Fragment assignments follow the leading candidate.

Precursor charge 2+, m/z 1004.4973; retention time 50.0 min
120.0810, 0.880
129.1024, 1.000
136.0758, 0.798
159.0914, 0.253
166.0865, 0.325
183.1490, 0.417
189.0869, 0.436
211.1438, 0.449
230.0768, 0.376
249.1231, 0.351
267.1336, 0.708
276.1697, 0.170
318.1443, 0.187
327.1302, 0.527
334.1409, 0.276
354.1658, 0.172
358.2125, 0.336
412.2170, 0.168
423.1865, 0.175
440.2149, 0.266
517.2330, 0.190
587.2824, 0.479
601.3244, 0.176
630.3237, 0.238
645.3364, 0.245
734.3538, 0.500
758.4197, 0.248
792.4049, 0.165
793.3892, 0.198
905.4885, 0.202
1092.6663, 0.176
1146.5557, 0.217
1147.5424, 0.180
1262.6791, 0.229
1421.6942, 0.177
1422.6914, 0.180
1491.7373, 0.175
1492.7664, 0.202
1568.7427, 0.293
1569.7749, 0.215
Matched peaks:
166.09	y1
267.13	y2
354.17	y3
517.23	y4
630.32	y5
1146.56	y10
1421.69	y12
230.08	b2
327.13	b3
440.21	b4
587.28	b5
734.35	b6
249.12	y2-H2O
423.19	b4-NH3
412.22	a4
183.15	int. PL-CO
189.09	int. ST
211.14	int. PL
276.17	int. FK
358.21	int. PLF
120.08	immonium F
136.08	immonium Y
1422.69	y12+i
Hits:
* NDPLFFKPGSQFLYSTF (secure)
PTMs: none; Molecular formula: C98H134N20O26; Share of listed intensity explained: 66%; Protein: Serine beta-lactamase-like protein LACTB, mitochondrial (LACTB, P83111); Position in protein: 310-326; Observed mass: 2006.980 Da; Order not fixed by the main ion series: N1-D2, P8-F12

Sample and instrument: The sample comes from Homo sapiens. Ions fragmented via HCD.